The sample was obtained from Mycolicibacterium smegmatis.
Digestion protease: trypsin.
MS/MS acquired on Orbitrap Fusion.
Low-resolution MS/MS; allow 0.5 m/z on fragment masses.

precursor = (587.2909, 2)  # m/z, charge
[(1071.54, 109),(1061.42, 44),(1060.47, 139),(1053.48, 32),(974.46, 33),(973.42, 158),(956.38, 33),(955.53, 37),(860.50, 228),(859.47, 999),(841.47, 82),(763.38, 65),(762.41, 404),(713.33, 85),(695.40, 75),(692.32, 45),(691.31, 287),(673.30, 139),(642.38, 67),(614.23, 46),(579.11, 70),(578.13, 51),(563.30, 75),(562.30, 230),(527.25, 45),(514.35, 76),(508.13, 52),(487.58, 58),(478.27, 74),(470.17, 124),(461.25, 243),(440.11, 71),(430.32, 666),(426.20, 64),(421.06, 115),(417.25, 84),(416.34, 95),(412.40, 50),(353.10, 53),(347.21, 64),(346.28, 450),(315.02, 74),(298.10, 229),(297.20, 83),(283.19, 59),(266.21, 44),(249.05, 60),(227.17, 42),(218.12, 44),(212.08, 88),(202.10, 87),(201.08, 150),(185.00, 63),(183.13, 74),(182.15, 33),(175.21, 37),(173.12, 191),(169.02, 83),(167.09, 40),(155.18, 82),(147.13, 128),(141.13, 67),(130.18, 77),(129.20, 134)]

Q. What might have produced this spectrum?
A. LSNPAETDGAAK [high]

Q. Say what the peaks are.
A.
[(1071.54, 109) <unknown>,(1061.42, 44) <y11 isotope>,(1060.47, 139) <y11>,(1053.48, 32) <unknown>,(974.46, 33) <y10 isotope>,(973.42, 158) <y10>,(956.38, 33) <unknown>,(955.53, 37) <y10-H2O>,(860.50, 228) <y9 isotope>,(859.47, 999) <y9>,(841.47, 82) <y9-H2O>,(763.38, 65) <y8 isotope>,(762.41, 404) <y8>,(713.33, 85) <b7>,(695.40, 75) <b7-H2O>,(692.32, 45) <y7 isotope>,(691.31, 287) <y7>,(673.30, 139) <y7-H2O>,(642.38, 67) <unknown>,(614.23, 46) <unknown>,(579.11, 70) <unknown>,(578.13, 51) <unknown>,(563.30, 75) <y6 isotope>,(562.30, 230) <y6>,(527.25, 45) <unknown>,(514.35, 76) <unknown>,(508.13, 52) <unknown>,(487.58, 58) <unknown>,(478.27, 74) <unknown>,(470.17, 124) <unknown>,(461.25, 243) <y5>,(440.11, 71) <unknown>,(430.32, 666) <y9^2>,(426.20, 64) <unknown>,(421.06, 115) <unknown>,(417.25, 84) <unknown>,(416.34, 95) <unknown>,(412.40, 50) <unknown>,(353.10, 53) <unknown>,(347.21, 64) <unknown>,(346.28, 450) <y4 or y7^2>,(315.02, 74) <unknown>,(298.10, 229) <b3-NH3>,(297.20, 83) <b3-H2O>,(283.19, 59) <unknown>,(266.21, 44) <unknown>,(249.05, 60) <unknown>,(227.17, 42) <unknown>,(218.12, 44) <y2>,(212.08, 88) <unknown>,(202.10, 87) <unknown>,(201.08, 150) <b2>,(185.00, 63) <unknown>,(183.13, 74) <b2-H2O>,(182.15, 33) <unknown>,(175.21, 37) <unknown>,(173.12, 191) <a2>,(169.02, 83) <unknown>,(167.09, 40) <unknown>,(155.18, 82) <unknown>,(147.13, 128) <y1>,(141.13, 67) <unknown>,(130.18, 77) <unknown>,(129.20, 134) <y1-H2O>]